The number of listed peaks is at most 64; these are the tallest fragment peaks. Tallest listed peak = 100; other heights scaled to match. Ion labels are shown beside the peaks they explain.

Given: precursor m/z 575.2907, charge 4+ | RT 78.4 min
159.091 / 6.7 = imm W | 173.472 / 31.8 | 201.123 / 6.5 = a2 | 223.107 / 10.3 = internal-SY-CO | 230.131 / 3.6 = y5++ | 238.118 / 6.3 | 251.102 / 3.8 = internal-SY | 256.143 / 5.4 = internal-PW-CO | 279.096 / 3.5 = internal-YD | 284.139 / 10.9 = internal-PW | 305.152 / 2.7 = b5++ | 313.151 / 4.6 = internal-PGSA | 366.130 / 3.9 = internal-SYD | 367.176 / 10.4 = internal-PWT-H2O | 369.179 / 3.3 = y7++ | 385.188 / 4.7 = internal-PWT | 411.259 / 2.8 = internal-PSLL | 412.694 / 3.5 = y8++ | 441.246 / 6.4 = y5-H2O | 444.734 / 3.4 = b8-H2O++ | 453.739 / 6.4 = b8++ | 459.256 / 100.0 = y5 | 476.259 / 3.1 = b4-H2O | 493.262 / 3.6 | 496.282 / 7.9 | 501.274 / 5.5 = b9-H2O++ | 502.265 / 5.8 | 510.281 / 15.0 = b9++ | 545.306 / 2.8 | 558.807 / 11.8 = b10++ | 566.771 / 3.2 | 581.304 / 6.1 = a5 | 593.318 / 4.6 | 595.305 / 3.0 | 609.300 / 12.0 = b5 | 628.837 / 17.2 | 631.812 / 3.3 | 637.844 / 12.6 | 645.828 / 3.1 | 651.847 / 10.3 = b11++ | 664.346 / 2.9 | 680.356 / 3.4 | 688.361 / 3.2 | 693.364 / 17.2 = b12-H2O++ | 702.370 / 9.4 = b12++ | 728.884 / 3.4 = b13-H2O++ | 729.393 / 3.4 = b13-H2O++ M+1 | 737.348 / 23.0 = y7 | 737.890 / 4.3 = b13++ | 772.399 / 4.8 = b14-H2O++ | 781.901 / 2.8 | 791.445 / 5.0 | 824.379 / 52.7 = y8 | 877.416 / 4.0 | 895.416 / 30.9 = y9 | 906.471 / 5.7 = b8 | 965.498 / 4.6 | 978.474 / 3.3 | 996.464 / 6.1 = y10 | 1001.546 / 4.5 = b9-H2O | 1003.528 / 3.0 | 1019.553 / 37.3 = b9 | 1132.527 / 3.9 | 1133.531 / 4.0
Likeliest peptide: DIKHDPSLLPWTASYDPGSAK
Confidence in the match: highly likely, 90%
Mods: none; Precursor error: +0.4 ppm; Share of listed intensity explained: 76%; Measured neutral mass: 2297.134 Da

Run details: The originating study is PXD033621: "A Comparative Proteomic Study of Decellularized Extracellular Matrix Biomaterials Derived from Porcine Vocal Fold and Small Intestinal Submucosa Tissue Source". Sample origin: Sus scrofa. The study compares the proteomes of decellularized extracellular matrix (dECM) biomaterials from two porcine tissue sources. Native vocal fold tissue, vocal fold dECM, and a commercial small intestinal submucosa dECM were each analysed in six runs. Conditions of this sample: material: vocal fold; treatment: native (not decellularized). Digestion enzyme: trypsin. Instrument used: Orbitrap Fusion.